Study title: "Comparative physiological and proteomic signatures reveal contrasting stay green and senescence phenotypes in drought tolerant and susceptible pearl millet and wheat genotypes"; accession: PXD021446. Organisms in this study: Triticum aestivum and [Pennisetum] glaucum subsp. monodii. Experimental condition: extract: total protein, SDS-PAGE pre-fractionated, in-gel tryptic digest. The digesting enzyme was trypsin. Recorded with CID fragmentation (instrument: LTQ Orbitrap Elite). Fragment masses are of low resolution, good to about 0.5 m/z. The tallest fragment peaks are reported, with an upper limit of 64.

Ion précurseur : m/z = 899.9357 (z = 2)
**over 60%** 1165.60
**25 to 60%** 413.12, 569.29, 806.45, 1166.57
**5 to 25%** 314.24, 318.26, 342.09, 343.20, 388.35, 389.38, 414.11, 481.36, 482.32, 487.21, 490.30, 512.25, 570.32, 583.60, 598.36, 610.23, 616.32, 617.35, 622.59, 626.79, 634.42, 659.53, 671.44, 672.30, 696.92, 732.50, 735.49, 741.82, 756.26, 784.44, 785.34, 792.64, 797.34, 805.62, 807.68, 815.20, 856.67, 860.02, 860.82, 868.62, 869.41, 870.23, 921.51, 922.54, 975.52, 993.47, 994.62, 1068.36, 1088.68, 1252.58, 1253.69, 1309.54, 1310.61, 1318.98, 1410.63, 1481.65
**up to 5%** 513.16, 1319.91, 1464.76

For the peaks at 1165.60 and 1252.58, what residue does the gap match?
The peaks are 86.98 apart, matching serine (S) with residue mass 87.03.

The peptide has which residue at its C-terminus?
K, that is, lysine.

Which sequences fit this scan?
1) AVFATGSPFDPVEYNGK: 99%

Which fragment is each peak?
{"y4": 481.36, "b5": 490.30, "y5": 610.23, "b7-H2O": 616.32, "b7-H2O isotope": 617.35, "y11²⁺": 626.79, "b7": 634.42, "y13-H2O²⁺": 696.92, "y14-H2O²⁺": 732.50, "y7": 806.45, "y15²⁺": 815.20, "y8": 921.51, "y8 isotope": 922.54, "b10-H2O": 975.52, "b10": 993.47, "b10 isotope": 994.62, "y9": 1068.36, "y10": 1165.60, "y10 isotope": 1166.57, "y11": 1252.58, "y11 isotope": 1253.69, "y12": 1309.54, "y12 isotope": 1310.61, "y13": 1410.63}

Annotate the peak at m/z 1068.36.
m/z 1068.36 corresponds to y9, i.e. the last 9 residues (FDPVEYNGK), charge 1+.

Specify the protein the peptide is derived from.
Malic enzyme (LOC123079139, A0A3B6GW23, Triticum aestivum), residues 537 to 553 (other genes whose proteins hold it: 4).

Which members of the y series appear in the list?
y4, y5, y7, y8, y9, y10, y11, y12, y13 and y15.

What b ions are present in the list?
b5, b7 and b10.